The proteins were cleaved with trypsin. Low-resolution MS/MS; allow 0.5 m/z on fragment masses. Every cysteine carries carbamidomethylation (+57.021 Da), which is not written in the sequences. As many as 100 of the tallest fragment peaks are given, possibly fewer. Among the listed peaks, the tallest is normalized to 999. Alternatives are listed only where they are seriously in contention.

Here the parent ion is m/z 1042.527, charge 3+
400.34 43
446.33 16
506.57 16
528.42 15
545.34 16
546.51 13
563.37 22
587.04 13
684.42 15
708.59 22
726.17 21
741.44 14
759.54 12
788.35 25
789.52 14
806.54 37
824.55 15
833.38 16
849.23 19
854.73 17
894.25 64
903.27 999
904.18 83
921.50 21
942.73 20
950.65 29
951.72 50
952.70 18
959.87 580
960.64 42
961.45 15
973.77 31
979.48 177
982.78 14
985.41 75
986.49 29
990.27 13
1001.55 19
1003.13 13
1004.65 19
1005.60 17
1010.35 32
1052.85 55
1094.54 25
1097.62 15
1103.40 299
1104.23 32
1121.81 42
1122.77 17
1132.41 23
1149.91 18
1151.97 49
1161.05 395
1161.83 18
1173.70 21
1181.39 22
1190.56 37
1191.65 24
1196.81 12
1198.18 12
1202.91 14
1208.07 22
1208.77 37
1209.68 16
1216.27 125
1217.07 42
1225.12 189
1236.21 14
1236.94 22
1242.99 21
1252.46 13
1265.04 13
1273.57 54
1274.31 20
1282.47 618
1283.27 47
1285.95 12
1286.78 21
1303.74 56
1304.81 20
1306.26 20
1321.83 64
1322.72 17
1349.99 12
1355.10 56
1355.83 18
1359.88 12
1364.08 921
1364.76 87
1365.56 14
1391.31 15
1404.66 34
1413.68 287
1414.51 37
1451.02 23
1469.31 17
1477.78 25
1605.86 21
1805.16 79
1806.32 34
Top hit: ATQVYDQDTWLPQETLDAVKDYVVSIK 99%
Mods: none | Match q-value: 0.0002 | Measured neutral mass: 3124.559 Da
Explained peaks: 708.59 (y(6)), 951.72 (y(8) +KD), 1121.81 (y(10) +AV), 1236.94 (y(11) +D), 1451.02 (y(13) +TL), 726.17 (y(13)^2), 1805.16 (y(16) +PQE), 903.27 (y(16)^2), 959.87 (y(17)^2 +L), 1052.85 (y(18)^2 +W), 1103.40 (y(19)^2 +T), 1161.05 (y(20)^2 +D), 1225.12 (y(21)^2 +Q), 1282.47 (y(22)^2 +D), 1364.08 (y(23)^2 +Y), 1413.68 (y(24)^2 +V), 400.34 (b(4)), 563.37 (b(5) +Y), 921.50 (b(8) +DQD), 1208.77 (b(10) +TW), 1321.83 (b(11) +L), 894.25 (y(16)-18^2), 950.65 (y(17)-18^2), 979.48 (y(25)-18^3), 1190.56 (b(10)-18), 1303.74 (b(11)-18), 952.70 (y(8) 13C), 1122.77 (y(10) 13C), 1209.68 (b(10) 13C), 1304.81 (b(11)-18 13C), 1322.72 (b(11) 13C), 1806.32 (y(16) 13C)